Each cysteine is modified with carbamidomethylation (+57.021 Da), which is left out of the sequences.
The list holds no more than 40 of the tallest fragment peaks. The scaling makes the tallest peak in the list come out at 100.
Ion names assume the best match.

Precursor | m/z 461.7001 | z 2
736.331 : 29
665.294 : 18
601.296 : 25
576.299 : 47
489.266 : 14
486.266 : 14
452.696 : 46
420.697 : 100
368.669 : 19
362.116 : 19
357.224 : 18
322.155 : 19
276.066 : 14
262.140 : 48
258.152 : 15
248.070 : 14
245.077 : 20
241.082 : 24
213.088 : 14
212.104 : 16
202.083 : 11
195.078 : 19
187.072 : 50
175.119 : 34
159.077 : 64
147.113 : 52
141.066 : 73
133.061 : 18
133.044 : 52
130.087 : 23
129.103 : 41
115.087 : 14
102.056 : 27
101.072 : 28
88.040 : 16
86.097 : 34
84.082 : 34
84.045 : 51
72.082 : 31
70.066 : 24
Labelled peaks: 147.113 y1, 262.140 y2, 489.266 y4, 576.299 y5, 736.331 y6, 368.669 y6^2, 187.072 b2, 129.103 y1-H2O, 130.087 y1-NH3, 159.077 a2, 452.696 precursor-H2O^2, 362.116 int. CSN, 84.082 K-NH3 immonium, 86.097 L/I immonium, 88.040 D immonium, 133.044 C(cam) immonium
Top hit: ADCSNIDK
Conf.: 99%
PTMs: only the fixed ones
Molecular formula: C35H59N11O16S
Calculated monoisotopic mass: 921.3862 Da
Precursor mass error: -0.6 ppm
Share of listed intensity explained: 48%
Bonds covered: 5 of 7
Source protein: MOB-like protein phocein (MOB4, Q9Y3A3)
Order not fixed by the main ion series: A1-D2, N5-I6

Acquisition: The sample was sourced from Homo sapiens. Sample conditions: time: 3 h; method: label-free. Digestion enzyme: trypsin. Fragmentation = HCD.